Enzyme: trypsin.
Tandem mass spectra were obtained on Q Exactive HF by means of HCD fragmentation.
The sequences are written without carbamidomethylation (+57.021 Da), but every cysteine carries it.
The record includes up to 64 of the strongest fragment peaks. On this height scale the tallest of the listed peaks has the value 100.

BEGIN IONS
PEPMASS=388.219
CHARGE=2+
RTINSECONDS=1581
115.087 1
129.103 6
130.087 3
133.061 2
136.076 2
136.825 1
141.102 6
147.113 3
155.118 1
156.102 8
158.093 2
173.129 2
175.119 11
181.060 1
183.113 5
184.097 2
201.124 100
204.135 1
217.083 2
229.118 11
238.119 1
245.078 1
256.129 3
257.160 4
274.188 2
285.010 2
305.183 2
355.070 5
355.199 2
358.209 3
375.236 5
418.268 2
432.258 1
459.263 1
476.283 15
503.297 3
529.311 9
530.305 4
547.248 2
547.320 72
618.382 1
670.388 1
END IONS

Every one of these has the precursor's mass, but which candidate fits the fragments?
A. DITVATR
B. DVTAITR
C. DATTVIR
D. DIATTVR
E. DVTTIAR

Option D: DIATTVR.

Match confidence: firm
Peak identities:
ion	m/z
y1	175.119
y2	274.188
y3	375.236
y4	476.283
y5	547.320
b2	229.118
y1-NH3	158.093
y2-NH3	257.160
y3-NH3	358.209
y5-H2O	529.311
a2	201.124